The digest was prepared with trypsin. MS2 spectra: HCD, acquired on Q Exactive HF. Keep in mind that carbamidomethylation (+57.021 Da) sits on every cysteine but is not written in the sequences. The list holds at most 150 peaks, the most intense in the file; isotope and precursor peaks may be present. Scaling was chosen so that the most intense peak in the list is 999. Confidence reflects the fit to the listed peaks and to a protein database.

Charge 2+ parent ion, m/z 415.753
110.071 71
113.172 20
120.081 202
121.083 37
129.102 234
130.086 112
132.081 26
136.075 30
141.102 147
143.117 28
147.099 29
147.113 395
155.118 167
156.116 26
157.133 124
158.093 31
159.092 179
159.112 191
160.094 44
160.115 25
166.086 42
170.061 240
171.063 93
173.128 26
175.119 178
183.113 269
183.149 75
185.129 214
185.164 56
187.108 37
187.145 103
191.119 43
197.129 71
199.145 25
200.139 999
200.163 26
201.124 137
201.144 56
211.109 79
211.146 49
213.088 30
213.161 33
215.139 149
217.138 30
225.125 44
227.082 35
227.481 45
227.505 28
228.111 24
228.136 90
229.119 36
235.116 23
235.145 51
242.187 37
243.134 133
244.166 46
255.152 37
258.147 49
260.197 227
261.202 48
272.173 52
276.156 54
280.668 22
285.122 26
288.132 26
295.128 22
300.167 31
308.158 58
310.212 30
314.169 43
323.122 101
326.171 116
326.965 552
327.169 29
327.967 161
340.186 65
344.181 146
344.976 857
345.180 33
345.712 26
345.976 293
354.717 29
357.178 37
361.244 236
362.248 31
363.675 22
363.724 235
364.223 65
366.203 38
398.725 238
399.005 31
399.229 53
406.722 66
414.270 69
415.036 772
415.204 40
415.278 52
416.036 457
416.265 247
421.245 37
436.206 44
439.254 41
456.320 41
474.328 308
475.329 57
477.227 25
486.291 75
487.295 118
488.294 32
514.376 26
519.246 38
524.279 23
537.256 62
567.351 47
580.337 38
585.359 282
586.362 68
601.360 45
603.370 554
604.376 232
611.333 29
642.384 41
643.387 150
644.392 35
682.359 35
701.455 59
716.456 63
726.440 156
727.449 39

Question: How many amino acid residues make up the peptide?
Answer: The peptide has 7 residues.

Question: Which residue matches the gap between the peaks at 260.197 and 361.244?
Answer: The observed gap, 101.047, agrees with the residue mass of threonine (T), 101.048.

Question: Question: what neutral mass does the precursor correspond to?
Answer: 829.491 Da, i.e. (m/z − 1.00728) × 2.

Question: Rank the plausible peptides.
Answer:
1) NIELTLK - 99%

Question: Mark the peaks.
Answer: 200.139 a2 | 603.370 y5 | 147.113 y1 | 474.328 y4 | 585.359 y5-18 | 361.244 y3 | 129.102 y1-18 | 604.376 y5 isotope | 260.197 y2 | 344.181 int(ELT) | 326.171 int(ELT-18) | 130.086 y1-17 | 228.136 b2 | 211.109 b2-17 | 586.362 y5-18 isotope | 716.456 y6 | 475.329 y4 isotope | 201.144 a2 isotope | 261.202 y2 isotope | 456.320 y4-18 | 242.187 y2-18 | 357.178 b3 | 362.248 y3 isotope

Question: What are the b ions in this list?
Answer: b2 and b3.

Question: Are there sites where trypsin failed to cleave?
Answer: None.